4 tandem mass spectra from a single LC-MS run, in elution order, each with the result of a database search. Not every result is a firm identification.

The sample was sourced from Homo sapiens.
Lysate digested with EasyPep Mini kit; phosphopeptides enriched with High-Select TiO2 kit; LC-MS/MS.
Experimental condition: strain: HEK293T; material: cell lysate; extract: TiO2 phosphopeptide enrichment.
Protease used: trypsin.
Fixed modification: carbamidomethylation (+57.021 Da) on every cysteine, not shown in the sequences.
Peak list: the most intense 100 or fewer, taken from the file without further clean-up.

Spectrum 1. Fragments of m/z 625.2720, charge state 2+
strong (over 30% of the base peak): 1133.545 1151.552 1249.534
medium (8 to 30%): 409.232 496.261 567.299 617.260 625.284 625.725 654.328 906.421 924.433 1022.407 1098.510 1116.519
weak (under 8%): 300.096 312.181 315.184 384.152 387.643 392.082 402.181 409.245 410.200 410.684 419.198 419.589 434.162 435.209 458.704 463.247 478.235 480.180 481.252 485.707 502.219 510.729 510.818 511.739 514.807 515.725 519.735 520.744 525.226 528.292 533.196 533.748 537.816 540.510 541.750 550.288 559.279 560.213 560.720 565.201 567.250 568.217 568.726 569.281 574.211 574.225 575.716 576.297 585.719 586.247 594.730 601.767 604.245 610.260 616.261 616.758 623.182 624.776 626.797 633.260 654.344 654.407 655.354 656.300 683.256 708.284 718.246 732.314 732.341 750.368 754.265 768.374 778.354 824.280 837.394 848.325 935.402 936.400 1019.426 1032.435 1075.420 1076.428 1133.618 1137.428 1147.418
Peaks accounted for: 312.181 is y2 +HR, 409.232 is y3 +P, 496.261 is y4 +S, 567.299 is y5 +A, 654.328 is y6 +S, 768.374 is y7 +N, 1022.407 is y9 +SS(+79.97), 568.726 is y10++ +N, 754.265 is b7, 1075.420 is b10 +SPH, 750.368 is y7-H2O, 837.394 is y8-H3PO4, 419.198 is y8-H3PO4++, 924.433 is y9-H3PO4, 519.735 is y10-H3PO4++, 560.213 is y10-NH3++, 656.300 is b7-H3PO4, 824.280 is b8-NH3, 616.261 is prec-H2O++, 616.758 is prec-NH3++, 1249.534 is prec, 617.260 is prec-NH3++ 13C, 1076.428 is b10 13C
Assignment: LNSS(+79.97)NSASPHR, probability 95%

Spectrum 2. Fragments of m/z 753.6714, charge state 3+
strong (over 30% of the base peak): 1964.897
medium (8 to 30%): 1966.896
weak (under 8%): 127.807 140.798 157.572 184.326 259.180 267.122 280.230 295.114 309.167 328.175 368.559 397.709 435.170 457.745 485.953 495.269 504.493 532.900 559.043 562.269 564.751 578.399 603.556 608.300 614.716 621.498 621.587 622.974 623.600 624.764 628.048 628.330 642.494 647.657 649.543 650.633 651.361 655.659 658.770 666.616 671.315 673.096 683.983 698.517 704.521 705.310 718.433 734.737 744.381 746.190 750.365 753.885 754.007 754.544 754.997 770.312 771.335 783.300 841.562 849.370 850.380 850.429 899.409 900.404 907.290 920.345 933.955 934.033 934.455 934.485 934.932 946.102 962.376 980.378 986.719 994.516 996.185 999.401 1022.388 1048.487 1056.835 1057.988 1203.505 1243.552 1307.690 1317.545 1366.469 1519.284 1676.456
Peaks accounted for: 435.170 is y7++, 849.370 is y15++, 1964.897 is y18 +PAV, 1048.487 is y19++ +M, 295.114 is b2 +YM, 562.269 is b5 +PAV, 899.409 is y8-H3PO4, 980.378 is y8-NH3, 933.955 is y18-H3PO4++, 934.455 is y18-H3PO4++ 13C
Assignment: YMPAVTSTPTVNQHETS(+79.97)TSK, probability 25% or YMPAVTSTPTVNQHETSTS(+79.97)K, probability 20% or YMPAVTSTPTVNQHET(+79.97)STSK, probability 15% or YMPAVTSTPTVNQHETST(+79.97)SK, probability 10%
Same sequence; the site is what is uncertain.

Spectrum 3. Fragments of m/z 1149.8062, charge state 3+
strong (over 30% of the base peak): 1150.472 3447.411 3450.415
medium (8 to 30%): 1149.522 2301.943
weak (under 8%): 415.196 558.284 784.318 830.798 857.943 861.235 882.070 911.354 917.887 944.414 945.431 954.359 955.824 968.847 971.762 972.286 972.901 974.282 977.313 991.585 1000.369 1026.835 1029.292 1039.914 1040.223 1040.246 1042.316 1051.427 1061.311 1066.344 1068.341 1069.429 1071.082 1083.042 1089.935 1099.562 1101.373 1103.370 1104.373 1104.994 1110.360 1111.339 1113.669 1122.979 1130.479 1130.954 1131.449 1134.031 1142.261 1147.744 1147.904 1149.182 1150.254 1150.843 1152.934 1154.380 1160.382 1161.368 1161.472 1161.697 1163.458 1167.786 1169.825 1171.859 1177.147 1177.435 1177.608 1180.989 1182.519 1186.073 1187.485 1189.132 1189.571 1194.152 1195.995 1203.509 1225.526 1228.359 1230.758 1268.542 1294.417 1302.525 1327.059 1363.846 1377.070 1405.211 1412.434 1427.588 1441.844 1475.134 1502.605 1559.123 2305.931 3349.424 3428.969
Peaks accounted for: 558.284 is y5, 911.354 is y8 +DGT(+79.97), 1069.429 is y10 +AS, 1182.519 is y11 +I, 1130.954 is y21++, 415.196 is b3 +REE, 944.414 is b8, 1187.485 is b10 +DQ, 917.887 is b16++, 1089.935 is b19++ +DTQ, 1225.526 is b22++ +SIA, 1051.427 is y10-H2O, 1203.509 is y23-H3PO4++, 1180.989 is b21-H2O++, 3447.411 is prec, 1131.449 is y21++ 13C
Assignment: REESPMDVDQPS(+79.97)PSAQDTQSIASDGT(+79.97)PQGEK, probability 70% or REESPMDVDQPSPS(+79.97)AQDTQSIASDGT(+79.97)PQGEK, probability 10% or REESPMDVDQPSPSAQDT(+79.97)QSIASDGT(+79.97)PQGEK, probability 5%
Same sequence; the site is what is uncertain.

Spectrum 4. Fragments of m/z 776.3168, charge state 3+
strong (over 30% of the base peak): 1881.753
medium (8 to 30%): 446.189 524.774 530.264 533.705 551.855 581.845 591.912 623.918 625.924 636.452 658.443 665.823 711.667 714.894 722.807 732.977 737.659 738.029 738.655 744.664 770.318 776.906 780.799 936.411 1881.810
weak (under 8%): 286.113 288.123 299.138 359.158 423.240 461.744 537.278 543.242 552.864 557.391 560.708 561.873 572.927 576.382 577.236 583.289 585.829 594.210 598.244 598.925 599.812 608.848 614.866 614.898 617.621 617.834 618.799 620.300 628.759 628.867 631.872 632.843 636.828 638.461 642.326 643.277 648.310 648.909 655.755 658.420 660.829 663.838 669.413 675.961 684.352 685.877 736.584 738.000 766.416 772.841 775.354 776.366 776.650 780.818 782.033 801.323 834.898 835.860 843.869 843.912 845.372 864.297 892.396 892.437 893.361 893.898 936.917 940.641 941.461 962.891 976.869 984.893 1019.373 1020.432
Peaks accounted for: 423.240 is y3 +TFR, 766.416 is y6 +PVF, 1881.753 is y16, 984.893 is y17++ +S, 1020.432 is y18++ +A, 288.123 is b3 +GTE, 359.158 is b4 +A, 446.189 is b5 +S, 543.242 is b6 +P, 461.744 is y8-H3PO4++, 843.869 is y15-H3PO4++, 892.396 is y16-H3PO4++, 770.318 is prec-H2O+++
Assignment: GTEASPPQNNS(+79.97)GSSS(+79.97)PVFTFR, probability 35% or GTEASPPQNNSGS(+79.97)SS(+79.97)PVFTFR, probability 30% or GTEASPPQNNSGSS(+79.97)S(+79.97)PVFTFR, probability 10% or GTEASPPQNNS(+79.97)GSS(+79.97)SPVFTFR, probability 5%
Same sequence; the site is what is uncertain.